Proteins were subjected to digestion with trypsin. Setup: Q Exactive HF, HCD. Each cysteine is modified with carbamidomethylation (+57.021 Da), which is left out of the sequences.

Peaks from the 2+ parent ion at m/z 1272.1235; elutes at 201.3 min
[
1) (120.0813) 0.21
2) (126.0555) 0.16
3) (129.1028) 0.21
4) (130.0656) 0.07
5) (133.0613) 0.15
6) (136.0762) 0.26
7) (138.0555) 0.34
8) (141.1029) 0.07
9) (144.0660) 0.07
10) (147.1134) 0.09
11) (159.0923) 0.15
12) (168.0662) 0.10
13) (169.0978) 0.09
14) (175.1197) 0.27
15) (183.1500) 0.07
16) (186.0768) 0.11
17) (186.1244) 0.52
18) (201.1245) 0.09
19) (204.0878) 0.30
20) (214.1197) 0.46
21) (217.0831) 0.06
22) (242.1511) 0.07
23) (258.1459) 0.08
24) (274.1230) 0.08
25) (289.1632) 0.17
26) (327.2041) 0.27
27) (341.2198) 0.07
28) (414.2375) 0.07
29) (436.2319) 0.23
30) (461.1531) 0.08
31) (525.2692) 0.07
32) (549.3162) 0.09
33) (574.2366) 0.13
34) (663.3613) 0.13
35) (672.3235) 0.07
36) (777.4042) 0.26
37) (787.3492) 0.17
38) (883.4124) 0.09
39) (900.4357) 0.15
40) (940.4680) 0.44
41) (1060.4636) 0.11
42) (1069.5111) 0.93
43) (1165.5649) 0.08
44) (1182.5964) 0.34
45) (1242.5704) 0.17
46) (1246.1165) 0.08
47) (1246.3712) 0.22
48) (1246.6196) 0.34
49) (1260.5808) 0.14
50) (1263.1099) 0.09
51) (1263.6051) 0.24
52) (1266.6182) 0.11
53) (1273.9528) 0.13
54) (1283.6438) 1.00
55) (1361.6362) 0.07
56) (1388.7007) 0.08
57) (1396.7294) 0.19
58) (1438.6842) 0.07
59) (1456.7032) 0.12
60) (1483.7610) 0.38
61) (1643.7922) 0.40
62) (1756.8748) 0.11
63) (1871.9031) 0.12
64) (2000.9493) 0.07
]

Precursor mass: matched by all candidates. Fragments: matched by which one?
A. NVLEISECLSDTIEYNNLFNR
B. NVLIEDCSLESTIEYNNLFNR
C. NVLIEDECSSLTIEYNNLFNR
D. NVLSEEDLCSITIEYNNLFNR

Answer: D, NVLSEEDLCSITIEYNNLFNR.

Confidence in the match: secure
Explained peaks: 175.12: y_1, 289.16: y_2, 436.23: y_3, 549.32: y_4, 663.36: y_5, 777.40: y_6, 940.47: y_7, 1069.51: y_8, 1182.60: y_9, 1283.64: y_10, 1396.73: y_11, 1483.76: y_12, 1643.79: y_13, 1756.87: y_14, 1871.90: y_15, 2000.95: y_16, 1165.56: y_19^2, 214.12: b_2, 327.20: b_3, 414.24: b_4, 672.32: b_6, 787.35: b_7, 900.44: b_8, 1060.46: b_9, 1260.58: b_11, 1361.64: b_12, 1266.62: y_10-NH3, 525.27: b_5-H2O, 883.41: b_8-NH3, 1242.57: b_11-H2O, 1456.70: b_13-H2O, 186.12: a_2, 1263.11: p-H2O^2, 1263.61: p-NH3^2, 201.12: int LS, 217.08: int SE, 274.12: int LC, 461.15: int SEED, 120.08: imm(F), 136.08: imm(Y)